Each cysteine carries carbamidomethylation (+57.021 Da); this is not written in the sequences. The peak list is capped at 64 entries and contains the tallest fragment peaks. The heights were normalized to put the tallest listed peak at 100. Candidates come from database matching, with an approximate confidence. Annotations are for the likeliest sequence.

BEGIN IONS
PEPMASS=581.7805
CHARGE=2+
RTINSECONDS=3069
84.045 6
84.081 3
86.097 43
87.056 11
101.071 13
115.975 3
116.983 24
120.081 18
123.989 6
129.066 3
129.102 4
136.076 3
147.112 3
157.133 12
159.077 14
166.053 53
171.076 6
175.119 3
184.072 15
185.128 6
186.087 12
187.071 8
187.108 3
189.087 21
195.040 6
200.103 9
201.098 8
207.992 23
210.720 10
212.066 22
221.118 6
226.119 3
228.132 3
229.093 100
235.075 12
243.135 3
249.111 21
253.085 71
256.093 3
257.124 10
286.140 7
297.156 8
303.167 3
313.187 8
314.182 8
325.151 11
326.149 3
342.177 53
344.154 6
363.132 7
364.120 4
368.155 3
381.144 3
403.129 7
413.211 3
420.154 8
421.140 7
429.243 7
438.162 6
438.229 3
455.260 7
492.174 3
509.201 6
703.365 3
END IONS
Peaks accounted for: 166.05 is y1 +M(ox), 253.09 is y2 +S, 381.14 is y3 +Q, 438.16 is y4 +G, 509.20 is y5 +A, 229.09 is b2 +NN, 342.18 is b3 +I, 455.26 is b4 +L, 189.09 is y2-64, 235.08 is y2-18, 363.13 is y3-18, 364.12 is y3-17, 420.15 is y4-18, 421.14 is y4-17, 492.17 is y5-17, 212.07 is b2-17, 325.15 is b3-17, 438.23 is b4-17, 87.06 is a1, 201.10 is a2, 314.18 is a3, 129.07 is AG internal, 157.13 is LA-28 internal, 185.13 is LA internal, 186.09 is GQ internal, 200.10 is AQ internal, 228.13 is NI internal, 257.12 is QAG internal, 313.19 is LAQ internal, 344.15 is AGQS internal, 84.05 is immonium Q-17, 86.10 is immonium L/I, 101.07 is immonium Q, 326.15 is b3-17 iso1
Leading candidate: NNILAQAGQSM(ox)
Probability: 0.99
Runners-up: -
Modified residues: oxidation on M11; Chemical formula: C46H79N15O18S; Theoretical neutral mass: 1161.5448 Da; Mass error: +1.4 ppm; Share of listed intensity explained: 71%; Backbone bonds with an ion: 8 of 10; Neutral mass: 1161.546 Da; Cleavage: one end was not made by the enzyme

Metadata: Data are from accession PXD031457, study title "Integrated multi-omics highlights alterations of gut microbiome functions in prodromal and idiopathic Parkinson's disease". Conditions of this sample: organism: human gut metagenome; material: feces. Digestion: trypsin. Run on Q Exactive HF.